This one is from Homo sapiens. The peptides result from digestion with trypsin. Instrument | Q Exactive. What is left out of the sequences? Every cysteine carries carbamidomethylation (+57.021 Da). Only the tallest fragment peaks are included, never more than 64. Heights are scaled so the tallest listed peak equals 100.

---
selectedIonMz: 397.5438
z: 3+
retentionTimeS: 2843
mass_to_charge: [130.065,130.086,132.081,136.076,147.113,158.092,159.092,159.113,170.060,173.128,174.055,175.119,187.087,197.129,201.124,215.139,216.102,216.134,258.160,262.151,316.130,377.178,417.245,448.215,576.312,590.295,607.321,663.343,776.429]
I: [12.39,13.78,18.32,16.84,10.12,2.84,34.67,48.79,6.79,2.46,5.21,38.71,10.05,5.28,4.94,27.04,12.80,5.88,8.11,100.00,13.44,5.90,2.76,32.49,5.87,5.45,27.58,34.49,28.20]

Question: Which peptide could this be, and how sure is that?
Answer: VWELSKAN[Deamidated]SR
Probability correct: 0.99

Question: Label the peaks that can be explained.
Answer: 158.092 y1-NH3, 159.092 immonium W, 173.128 int LS-CO, 175.119 y1, 201.124 int LS, 216.134 int SK, 258.160 a2, 262.151 y2, 316.130 int WE, 377.178 y3, 448.215 y4, 576.312 y5, 663.343 y6, 776.429 y7